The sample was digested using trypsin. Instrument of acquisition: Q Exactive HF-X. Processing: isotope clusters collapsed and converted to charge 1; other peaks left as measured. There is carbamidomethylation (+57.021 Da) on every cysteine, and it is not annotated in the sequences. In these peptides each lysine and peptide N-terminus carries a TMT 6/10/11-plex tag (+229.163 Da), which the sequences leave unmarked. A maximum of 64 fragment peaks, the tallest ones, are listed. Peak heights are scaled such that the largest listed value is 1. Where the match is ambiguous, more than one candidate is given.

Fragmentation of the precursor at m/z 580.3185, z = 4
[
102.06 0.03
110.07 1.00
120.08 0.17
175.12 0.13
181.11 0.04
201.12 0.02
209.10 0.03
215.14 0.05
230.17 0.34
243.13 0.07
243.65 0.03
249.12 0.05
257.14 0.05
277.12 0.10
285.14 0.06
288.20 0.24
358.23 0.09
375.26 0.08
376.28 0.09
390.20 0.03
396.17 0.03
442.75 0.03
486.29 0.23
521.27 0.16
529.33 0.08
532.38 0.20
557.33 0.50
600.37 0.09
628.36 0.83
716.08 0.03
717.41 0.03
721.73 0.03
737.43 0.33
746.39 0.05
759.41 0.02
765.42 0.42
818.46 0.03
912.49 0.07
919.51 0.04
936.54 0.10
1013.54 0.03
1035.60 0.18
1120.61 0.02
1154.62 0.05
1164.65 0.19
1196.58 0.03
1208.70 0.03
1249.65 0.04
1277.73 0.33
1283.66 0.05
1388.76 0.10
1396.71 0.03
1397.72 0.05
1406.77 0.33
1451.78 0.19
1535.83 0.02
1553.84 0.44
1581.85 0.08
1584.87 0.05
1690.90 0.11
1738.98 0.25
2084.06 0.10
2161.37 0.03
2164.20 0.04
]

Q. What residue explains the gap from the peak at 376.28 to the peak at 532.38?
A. gap=156.10; residue=arginine (R); residue mass=156.10

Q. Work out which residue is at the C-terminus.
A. Lysine, written K.

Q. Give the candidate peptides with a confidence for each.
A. QQAAHFELEVTTSDRK
Match probability: 0.99

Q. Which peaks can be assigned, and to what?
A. imm. E 102.06; imm. H 110.07; imm. F 120.08; internal AH-CO 181.11; internal VT 201.12; internal AH 209.10; internal EL-CO 215.14; cleaved tag 230.17; internal EL 243.13; internal FE-CO 249.12; internal HF-CO 257.14; internal FE 277.12; internal HF 285.14; b1 358.23; y1 376.28; internal FEL 390.20; b2 486.29; b7(2+) 521.27; a3 529.33; y2 532.38; b3 557.33; a4 600.37; b4 628.36; y4-NH3 717.41; a5 737.43; b5 765.42; y5-NH3 818.46; b6 912.49; y6-NH3 919.51; y6 936.54; y7 1035.60; b8 1154.62; y8 1164.65; y9 1277.73; b9 1283.66; y10-H2O 1388.76; y10 1406.77; y11-H2O 1535.83; y11 1553.84; y12 1690.90

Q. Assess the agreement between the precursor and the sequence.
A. The calculated m/z is 580.3181, so the error is +0.7 ppm.